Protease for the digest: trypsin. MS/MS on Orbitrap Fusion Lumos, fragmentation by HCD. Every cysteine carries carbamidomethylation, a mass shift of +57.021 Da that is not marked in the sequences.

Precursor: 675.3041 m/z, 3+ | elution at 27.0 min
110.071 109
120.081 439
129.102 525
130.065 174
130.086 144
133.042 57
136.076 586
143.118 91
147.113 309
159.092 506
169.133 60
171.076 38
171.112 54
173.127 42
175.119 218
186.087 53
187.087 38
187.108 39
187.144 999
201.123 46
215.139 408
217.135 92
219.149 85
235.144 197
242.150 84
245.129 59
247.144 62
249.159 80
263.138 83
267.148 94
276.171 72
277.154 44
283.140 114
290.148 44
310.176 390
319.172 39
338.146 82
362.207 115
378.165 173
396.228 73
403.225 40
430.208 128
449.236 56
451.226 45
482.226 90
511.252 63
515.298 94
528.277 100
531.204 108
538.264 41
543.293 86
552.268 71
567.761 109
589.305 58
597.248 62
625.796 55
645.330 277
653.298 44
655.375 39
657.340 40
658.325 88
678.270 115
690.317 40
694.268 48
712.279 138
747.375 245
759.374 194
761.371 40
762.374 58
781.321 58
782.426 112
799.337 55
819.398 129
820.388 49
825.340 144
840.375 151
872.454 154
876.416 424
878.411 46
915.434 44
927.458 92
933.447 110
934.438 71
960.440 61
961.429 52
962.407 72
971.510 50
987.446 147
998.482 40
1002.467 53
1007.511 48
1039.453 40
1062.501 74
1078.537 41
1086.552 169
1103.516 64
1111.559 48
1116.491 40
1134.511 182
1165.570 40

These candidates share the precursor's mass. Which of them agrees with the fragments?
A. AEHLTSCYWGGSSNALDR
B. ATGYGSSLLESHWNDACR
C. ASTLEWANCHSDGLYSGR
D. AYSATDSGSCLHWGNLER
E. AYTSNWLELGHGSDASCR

AEHLTSCYWGGSSNALDR, choice A.

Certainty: 0.99
Identified fragments: 110.071 = Imm-H; 133.042 = Imm-C(cam); 136.076 = Imm-Y; 159.092 = Imm-W; 175.119 = y1; 290.148 = y2; 338.146 = b3; 403.225 = y3; 451.226 = b4; 552.268 = b5; 657.340 = y6-H2O; 658.325 = y6-NH3; 762.374 = y7; 781.321 = b7-H2O; 799.337 = b7; 819.398 = y8; 876.416 = y9; 962.407 = b8; 1062.501 = y10